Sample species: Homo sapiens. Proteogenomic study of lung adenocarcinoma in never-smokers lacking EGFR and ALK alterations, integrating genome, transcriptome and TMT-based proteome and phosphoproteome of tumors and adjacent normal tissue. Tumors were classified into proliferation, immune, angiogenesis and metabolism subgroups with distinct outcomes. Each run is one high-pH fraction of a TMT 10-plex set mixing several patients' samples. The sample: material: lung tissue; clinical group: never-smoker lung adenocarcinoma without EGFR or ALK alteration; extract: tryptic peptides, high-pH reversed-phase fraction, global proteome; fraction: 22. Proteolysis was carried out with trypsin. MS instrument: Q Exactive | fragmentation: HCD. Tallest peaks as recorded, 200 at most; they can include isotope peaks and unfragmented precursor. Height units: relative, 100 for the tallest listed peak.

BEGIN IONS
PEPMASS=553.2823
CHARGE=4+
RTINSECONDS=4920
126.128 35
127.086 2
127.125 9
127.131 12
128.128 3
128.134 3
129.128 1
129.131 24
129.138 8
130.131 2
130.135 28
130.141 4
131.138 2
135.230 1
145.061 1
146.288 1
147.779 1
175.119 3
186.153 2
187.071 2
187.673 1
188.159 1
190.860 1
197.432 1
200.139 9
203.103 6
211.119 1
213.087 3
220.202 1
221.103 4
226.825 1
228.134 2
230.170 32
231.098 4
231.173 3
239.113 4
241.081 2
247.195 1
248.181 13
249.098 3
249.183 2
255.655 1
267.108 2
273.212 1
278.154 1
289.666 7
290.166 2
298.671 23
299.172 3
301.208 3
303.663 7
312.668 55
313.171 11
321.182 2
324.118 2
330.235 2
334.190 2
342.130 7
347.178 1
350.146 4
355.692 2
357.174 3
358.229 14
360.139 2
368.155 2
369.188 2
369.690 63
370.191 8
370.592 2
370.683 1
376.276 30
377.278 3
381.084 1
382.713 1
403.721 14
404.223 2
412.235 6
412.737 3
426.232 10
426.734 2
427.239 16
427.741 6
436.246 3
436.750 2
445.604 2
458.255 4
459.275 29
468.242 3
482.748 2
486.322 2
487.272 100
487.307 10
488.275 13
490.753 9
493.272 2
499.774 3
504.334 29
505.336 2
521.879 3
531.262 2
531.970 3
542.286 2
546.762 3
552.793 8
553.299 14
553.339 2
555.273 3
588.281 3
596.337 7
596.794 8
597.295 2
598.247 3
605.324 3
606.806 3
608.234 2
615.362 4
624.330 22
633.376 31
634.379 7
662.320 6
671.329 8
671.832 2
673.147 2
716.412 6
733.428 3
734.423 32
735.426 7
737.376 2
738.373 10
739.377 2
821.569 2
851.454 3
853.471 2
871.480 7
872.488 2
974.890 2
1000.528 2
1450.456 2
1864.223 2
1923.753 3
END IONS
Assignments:
126.128 → reporter ion
127.125 → reporter ion
127.131 → reporter ion
128.128 → reporter ion
128.134 → reporter ion
129.128 → reporter ion
129.131 → reporter ion
129.138 → reporter ion
130.131 → reporter ion
130.135 → reporter ion
130.141 → reporter ion
131.138 → reporter ion
187.071 → internal-GE
200.139 → internal-NI-CO
203.103 → internal-ET-CO
211.119 → internal-HT-CO
213.087 → internal-ET-H2O
221.103 → internal-HT-H2O
228.134 → internal-NI
230.170 → tag ion
231.098 → internal-ET
231.173 → tag ion M+1
239.113 → internal-HT
249.098 → internal-EH-H2O
267.108 → internal-EH
273.212 → a(1)
301.208 → b(1)
303.663 → b(4)-H2O 2+
312.668 → b(4) 2+
313.171 → b(4) 2+ M+1
330.235 → a(2)
342.130 → internal-EET-H2O
350.146 → internal-TEH-H2O
357.174 → internal-NIE
358.229 → b(2)
360.139 → internal-EET
368.155 → internal-TEH
369.690 → b(5) 2+
370.191 → b(5) 2+ M+1
376.276 → y(1)
377.278 → y(1) M+1
426.232 → b(6) 2+
426.734 → b(6) 2+ M+1
427.239 → y(5)-H2O 2+
427.741 → y(5)-H2O 2+ M+1
436.246 → y(5) 2+
436.750 → y(5) 2+ M+1
459.275 → a(3)
486.322 → y(2)-H2O
487.272 → b(3)
487.307 → y(2)-NH3
488.275 → b(3) M+1
490.753 → b(7) 2+
504.334 → y(2)
505.336 → y(2) M+1
542.286 → y(7)-H2O 2+
546.762 → b(8)-NH3 2+
555.273 → b(8) 2+
596.337 → a(4)
596.794 → b(9)-H2O 2+
597.295 → b(9)-H2O 2+ M+1
606.806 → y(8)-H2O 2+
615.362 → y(3)-H2O
624.330 → b(4)
633.376 → y(3)
634.379 → y(3) M+1
671.329 → y(9)-H2O 2+
671.832 → y(9)-H2O 2+ M+1
716.412 → y(4)-H2O
734.423 → y(4)
735.426 → y(4) M+1
737.376 → precursor 3+
738.373 → b(5)
739.377 → b(5) M+1
851.454 → b(6)
853.471 → y(5)-H2O
871.480 → y(5)
872.488 → y(5) M+1
1000.528 → y(6)
Top hit: [+229.1629]-AGEHNIEETEHTEQK[+229.1629] [almost certain]
PTMs: a TMT 6/10/11-plex tag on the N-terminus and a TMT 6/10/11-plex tag on K15
Mass error: -0.7 ppm
Cleavages seen: 14 of 14
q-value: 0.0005
Source protein: Coagulation factor IX (F9, P00740)
Protein positions: 279-293
Species: Homo sapiens
Measured neutral mass: 2209.100 Da